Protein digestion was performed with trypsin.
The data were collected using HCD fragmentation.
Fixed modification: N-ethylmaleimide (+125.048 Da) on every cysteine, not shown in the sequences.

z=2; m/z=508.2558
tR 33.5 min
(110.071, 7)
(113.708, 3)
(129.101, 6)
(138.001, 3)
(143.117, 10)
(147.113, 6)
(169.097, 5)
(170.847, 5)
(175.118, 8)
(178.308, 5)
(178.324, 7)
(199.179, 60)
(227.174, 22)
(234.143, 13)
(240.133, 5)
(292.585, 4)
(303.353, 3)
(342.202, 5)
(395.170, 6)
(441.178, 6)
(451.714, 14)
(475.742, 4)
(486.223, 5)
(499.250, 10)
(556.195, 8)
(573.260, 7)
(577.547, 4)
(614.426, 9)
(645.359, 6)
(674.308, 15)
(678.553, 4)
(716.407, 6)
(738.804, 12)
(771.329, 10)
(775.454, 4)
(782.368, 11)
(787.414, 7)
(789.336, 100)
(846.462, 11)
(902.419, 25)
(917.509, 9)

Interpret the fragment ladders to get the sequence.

Since the precursor at m/z 508.2558 has charge 2+, its neutral mass is 1014.497 Da.

Beginning at water plus a proton (19.018), read the y ions from the C-terminus:
y1 147.113: +128.095 = K
y2 234.143: +87.030 = S
y4 486.223: +252.080 = a gap that could be D + H
y5 573.260: +87.037 = S
y6 674.308: +101.048 = T
y7 789.336: +115.028 = D
y8 902.419: +113.083 = L/I
What is left from the last y ion to MH+: 113.09 = L/I

b series (read from the N-terminus; start 1.007, a proton):
b2 227.174: +226.167 = maybe L/I + L/I
b3 342.202: +115.028 = D
b ion 782.368: +440.166 = a stretch of undetermined residues
Step from the final b ion to the whole peptide (MH+ - H2O): 215.13 = a gap that could be K + S

From these steps alone: LLDTS[gap 252.080]SK. I and L are not distinguished.

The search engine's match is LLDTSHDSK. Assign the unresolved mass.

Gap 252.080 -> HD (252.086)
The peptide's calculated mass is 1014.498 Da.

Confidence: 0.99
Annotated peaks:
y7 789.34
a2 199.18
y8 902.42
b2 227.17
y6 674.31
y8++ 451.71
y2 234.14
b7 782.37
y7-H2O 771.33
parent-H2O++ 499.25
immonium H 110.07
y5 573.26
y7++ 395.17
y1 147.11
y1-H2O 129.10
y4 486.22
b3 342.20